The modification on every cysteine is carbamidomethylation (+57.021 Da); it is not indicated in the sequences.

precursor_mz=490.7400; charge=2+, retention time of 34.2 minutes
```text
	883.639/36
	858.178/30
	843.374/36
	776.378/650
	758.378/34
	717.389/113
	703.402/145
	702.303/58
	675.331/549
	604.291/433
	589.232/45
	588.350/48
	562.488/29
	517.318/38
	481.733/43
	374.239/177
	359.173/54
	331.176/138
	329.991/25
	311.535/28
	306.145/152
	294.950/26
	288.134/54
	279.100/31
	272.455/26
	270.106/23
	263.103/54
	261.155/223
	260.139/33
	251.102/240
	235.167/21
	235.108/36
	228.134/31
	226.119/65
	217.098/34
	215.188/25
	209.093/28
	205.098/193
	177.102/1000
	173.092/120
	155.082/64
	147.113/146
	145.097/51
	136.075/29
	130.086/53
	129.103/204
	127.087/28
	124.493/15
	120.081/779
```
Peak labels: {"y1 +K": 147.113, "y2 +N": 261.155, "y3 +I": 374.239, "y5 +DD": 604.291, "y6 +A": 675.331, "y7 +T": 776.378, "b2 +GF": 205.098, "b3 +T": 306.145, "y1-H2O": 129.103, "y1-NH3": 130.086, "b3-H2O": 288.134, "b4-H2O": 359.173, "b6-H2O": 589.232, "b7-H2O": 702.303, "a2": 177.102, "precursor-H2O^2": 481.733, "int. TA-CO": 145.097, "int. TA-H2O": 155.082, "int. TA": 173.092, "int. IN": 228.134, "Imm-F": 120.081}
Match: GFTADDINK
How sure: highly likely, 90%
Modified residues: none
Chemical formula: C42H65N11O16
Precursor mass error: +4.5 ppm
Explained intensity: 78%
Organism: Homo sapiens
Neutral mass: 979.465 Da

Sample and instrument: Sampled organism(s): Homo sapiens. Frag. method: HCD.